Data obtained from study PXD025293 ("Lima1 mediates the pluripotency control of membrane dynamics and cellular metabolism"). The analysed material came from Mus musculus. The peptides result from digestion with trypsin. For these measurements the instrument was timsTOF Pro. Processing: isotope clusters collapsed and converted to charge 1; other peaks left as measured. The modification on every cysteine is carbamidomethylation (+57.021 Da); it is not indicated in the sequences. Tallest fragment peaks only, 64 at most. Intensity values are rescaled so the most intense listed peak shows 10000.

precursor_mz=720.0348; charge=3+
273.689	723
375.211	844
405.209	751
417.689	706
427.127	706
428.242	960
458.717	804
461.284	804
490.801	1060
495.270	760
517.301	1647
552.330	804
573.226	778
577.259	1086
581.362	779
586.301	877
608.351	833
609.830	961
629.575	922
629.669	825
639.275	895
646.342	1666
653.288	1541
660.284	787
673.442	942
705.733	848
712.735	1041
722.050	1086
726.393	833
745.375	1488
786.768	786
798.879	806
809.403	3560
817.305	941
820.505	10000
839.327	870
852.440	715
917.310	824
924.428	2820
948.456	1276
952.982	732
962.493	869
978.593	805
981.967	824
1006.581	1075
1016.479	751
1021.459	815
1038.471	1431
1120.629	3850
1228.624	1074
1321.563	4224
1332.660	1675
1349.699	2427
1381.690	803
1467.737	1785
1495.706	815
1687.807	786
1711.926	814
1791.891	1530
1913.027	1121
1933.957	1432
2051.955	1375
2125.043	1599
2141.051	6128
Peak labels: 517.301: y4; 646.342: y5 +E; 809.403: y6 +Y; 405.209: y6(2+); 924.428: y7 +D; 1038.471: y8 +N; 495.270: b4; 608.351: b5 +L; 820.505: b7 +LV; 1006.581: b8 +W; 1120.629: b9 +N; 1349.699: b11 +ND; 1321.563: y10-NH3; 1332.660: b11-NH3; 978.593: a8; 461.284: int. PLHL; 673.442: int. PLHLLV
What it could be:
1. FPLHLLVWNNDYEQLEK - 0.99
Formula: C102H148N24O28; Precursor error: -3.2 ppm; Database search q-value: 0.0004; Protein: Ankyrin repeat domain-containing protein 13A (Ankrd13a, Q80UP5); Protein positions: 11-27; Species: Mus musculus; Order not shown by the fragments: F1-H4, L6-V7, Q14-K17